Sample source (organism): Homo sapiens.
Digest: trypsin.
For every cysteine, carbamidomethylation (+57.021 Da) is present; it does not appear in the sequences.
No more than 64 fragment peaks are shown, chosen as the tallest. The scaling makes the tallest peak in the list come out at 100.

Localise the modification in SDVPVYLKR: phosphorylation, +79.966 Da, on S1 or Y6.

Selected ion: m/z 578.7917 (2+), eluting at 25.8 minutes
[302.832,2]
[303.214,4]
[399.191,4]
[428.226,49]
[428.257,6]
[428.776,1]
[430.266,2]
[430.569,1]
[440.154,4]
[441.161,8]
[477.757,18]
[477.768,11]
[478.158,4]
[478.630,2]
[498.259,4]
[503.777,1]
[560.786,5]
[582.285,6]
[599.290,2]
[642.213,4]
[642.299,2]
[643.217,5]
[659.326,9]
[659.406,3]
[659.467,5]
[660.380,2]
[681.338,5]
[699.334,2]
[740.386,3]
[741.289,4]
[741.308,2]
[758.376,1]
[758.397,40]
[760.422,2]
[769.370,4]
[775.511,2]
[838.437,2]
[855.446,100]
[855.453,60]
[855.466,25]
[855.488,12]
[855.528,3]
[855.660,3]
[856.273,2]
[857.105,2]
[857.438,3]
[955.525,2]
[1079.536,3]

With the modification on Y6 there is a fit to y6^2 at 428.226, y5 at 758.397 and y6 at 855.446; with it on S1 there is not. Site = Y6; peptide = SDVPVY[Phospho]LKR.

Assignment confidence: confident
Annotated peaks:
- y2, 303.214
- b4, 399.191
- y6^2, 428.226
- PVY[Phospho] internal, 440.154
- y7^2, 477.757
- b5, 498.259
- y4-NH3, 642.299
- y4, 659.326
- PVY[Phospho]LK internal, 681.338
- b6, 741.289
- y5, 758.397
- y6-NH3, 838.437
- y6, 855.446